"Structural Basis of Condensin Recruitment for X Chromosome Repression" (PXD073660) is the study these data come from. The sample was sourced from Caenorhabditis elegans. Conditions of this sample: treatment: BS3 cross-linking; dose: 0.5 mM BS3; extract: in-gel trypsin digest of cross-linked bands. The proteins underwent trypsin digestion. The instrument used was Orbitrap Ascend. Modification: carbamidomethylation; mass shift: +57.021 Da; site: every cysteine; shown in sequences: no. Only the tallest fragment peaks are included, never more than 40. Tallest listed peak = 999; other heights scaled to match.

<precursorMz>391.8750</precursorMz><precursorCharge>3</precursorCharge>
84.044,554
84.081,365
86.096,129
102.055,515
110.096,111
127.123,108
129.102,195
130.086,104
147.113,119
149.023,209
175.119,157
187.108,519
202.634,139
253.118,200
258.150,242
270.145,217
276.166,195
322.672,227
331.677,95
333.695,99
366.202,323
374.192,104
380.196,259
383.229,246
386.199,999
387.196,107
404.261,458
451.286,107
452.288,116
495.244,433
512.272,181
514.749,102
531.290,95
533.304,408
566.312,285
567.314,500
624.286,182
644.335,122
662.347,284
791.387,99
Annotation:
mz,ion
84.044,immonium E-H2O
84.081,immonium K-NH3
86.096,immonium L/I
102.055,immonium E
127.123,a(1)
129.102,y(1)-H2O
130.086,y(1)-NH3
147.113,y(1)
202.634,y(3)(2+)
253.118,b(2)-NH3
258.150,y(4)-H2O(2+)
270.145,b(2)
322.672,y(5)-H2O(2+)
331.677,y(5)(2+)
366.202,b(3)-NH3
383.229,b(3)
386.199,p-NH3(3+)
387.196,y(6)-H2O(2+)
404.261,y(3)
495.244,b(4)-NH3
512.272,b(4)
533.304,y(4)
624.286,b(5)-NH3
644.335,y(5)-H2O
662.347,y(5)
791.387,y(6)
Proposed sequence: [+26.0157]-KDLEEETRK
Estimated probability: 85%
Mods: an acetaldehyde adduct on the N-terminus
Precursor error: -0.5 ppm
Explained intensity: 71%
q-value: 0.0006
Protein match: Condensin complex subunit capg-1 (capg-1, G5EFJ4)
Neutral mass: 1172.603 Da
Order not shown by the fragments: K1-D2, T7-R8